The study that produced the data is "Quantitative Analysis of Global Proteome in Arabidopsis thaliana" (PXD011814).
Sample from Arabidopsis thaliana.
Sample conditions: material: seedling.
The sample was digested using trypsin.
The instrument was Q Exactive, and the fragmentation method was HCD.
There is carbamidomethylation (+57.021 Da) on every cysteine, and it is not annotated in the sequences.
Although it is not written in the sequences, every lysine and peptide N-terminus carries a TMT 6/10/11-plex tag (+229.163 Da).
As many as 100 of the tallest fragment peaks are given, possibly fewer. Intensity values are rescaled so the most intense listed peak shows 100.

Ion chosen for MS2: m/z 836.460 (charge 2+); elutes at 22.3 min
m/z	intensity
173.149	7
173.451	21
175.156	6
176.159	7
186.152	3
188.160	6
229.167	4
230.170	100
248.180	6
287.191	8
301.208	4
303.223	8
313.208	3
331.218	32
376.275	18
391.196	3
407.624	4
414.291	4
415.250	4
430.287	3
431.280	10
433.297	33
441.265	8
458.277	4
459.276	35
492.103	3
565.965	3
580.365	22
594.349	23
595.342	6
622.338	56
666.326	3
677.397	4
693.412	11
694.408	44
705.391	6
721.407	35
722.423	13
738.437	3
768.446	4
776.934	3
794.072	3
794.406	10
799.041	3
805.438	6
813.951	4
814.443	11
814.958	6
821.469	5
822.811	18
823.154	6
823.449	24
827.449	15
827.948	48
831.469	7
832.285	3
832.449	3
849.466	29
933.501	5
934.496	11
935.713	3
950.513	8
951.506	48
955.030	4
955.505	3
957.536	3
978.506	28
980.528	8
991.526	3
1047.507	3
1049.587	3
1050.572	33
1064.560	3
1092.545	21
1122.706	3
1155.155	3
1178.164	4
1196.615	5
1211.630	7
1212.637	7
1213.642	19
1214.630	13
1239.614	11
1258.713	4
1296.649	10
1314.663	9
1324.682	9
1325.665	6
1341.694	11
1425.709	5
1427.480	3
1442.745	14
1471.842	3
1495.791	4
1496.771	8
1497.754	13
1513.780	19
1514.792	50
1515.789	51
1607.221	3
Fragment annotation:
230.170  intact tag
622.338  b3
827.948  precursor-NH3(2+)
951.506  y6
694.408  y4
721.407  b4
459.276  b2
1050.572  y7
433.297  y2
331.218  b1
849.466  b5
978.506  b6
823.449  y5
594.349  a3
580.365  y3
1092.545  b7
1213.642  y8
376.275  y1
827.449  precursor-H2O(2+)
1239.614  b8
693.412  a4
1341.694  y9
431.280  a2
1296.649  b9
1324.682  y9-NH3
950.513  a6
303.223  a1
441.265  b2-H2O
1212.637  a8 iso1
1211.630  a8
805.438  y5-H2O
1196.615  y8-NH3
821.469  a5
933.501  y6-H2O
1064.560  a7
391.196  internal-QYV
Rank 1: TQYVQENFGK (very strong)
Formula: C70[13C]8H120N16[15N]2O22
Explained intensity: 62%
Cleavages seen: 9 of 9
Order taken from the database: none